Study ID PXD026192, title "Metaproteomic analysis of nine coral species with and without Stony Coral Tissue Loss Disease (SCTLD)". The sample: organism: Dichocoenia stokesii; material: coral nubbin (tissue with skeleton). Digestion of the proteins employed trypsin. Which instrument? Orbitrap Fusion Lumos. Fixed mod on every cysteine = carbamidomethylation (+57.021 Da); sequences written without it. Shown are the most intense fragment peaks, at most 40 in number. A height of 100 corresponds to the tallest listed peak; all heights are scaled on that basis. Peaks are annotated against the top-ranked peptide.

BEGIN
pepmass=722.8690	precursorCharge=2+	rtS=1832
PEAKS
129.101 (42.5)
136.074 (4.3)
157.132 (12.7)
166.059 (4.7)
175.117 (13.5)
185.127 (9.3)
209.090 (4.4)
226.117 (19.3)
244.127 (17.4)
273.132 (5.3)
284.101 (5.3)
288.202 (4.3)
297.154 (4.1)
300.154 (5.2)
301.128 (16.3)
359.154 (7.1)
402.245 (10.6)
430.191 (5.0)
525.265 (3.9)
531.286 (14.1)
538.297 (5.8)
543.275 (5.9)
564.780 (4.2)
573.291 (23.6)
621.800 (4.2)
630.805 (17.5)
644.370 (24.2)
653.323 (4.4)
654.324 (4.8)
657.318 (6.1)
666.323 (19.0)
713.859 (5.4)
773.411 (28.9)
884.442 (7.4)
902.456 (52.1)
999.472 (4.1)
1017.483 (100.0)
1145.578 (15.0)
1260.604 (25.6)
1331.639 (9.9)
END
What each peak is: 175.117 y1, 288.202 y2, 402.245 y3, 531.286 y4, 644.370 y5, 773.411 y6, 902.456 y7, 1017.483 y8, 1145.578 y9, 573.291 y9++, 1260.604 y10, 630.805 y10++, 1331.639 y11, 666.323 y11++, 185.127 b2, 300.154 b3, 543.275 b5, 884.442 y7-H2O, 999.472 y8-H2O, 564.780 y9-NH3++, 621.800 y10-H2O++, 657.318 y11-H2O++, 525.265 b5-H2O, 157.132 a2, 713.859 p-H2O++, 244.127 internal-DK, 359.154 internal-DKD, 430.191 internal-ADKD
Putative peptide: IADKDEELENLR (prob. 0.99)
Mods: none | Theoretical neutral mass: 1443.7205 Da | Error: +2.0 ppm | Share of listed intensity explained: 79% | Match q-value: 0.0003 | Order not fixed by the main ion series: none